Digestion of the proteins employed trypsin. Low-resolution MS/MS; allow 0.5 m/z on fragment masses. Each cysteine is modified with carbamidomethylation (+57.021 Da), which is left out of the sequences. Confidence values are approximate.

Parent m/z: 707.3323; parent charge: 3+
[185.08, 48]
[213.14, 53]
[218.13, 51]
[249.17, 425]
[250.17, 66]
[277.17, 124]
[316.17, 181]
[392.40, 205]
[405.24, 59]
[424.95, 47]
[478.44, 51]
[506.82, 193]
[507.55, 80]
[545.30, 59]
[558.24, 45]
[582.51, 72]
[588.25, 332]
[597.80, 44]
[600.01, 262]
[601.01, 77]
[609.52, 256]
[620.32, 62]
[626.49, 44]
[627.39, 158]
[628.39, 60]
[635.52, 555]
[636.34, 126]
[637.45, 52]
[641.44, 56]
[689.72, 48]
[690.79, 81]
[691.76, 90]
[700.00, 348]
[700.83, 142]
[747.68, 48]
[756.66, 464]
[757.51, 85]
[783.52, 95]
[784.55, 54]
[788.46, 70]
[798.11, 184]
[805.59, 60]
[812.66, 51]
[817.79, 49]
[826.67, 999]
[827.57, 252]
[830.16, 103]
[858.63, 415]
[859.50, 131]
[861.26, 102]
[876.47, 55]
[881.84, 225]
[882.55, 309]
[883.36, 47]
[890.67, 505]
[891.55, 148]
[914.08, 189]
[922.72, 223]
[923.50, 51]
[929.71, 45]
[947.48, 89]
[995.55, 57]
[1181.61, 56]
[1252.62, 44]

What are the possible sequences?
YLQGM(ox)LEAGEGGDRPGSGGPR
Estimated confidence: 0.99

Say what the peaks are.
249.17: a2
277.17: b2
392.40: y8++
405.24: b3
478.44: y10++
506.82: y11++
600.01: y13++
609.52: b5 or y7-H2O
626.49: y14-H2O++
627.39: y7
628.39: y7 isotope
635.52: y14++
700.00: y15++
756.66: y16++
783.52: y8
784.55: y8 isotope
830.16: y17++
858.63: y18++
922.72: y19++ or b8
995.55: y11-NH3
1181.61: y13-NH3

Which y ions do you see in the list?
y7, y8, y10, y11, y13, y14, y15, y16, y17 and y18.

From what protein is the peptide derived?
PDZ and LIM domain protein 4 (Pdlim4, P70271), residues 213 to 233.

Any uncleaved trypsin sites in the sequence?
No.

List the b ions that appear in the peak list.
b2 and b3.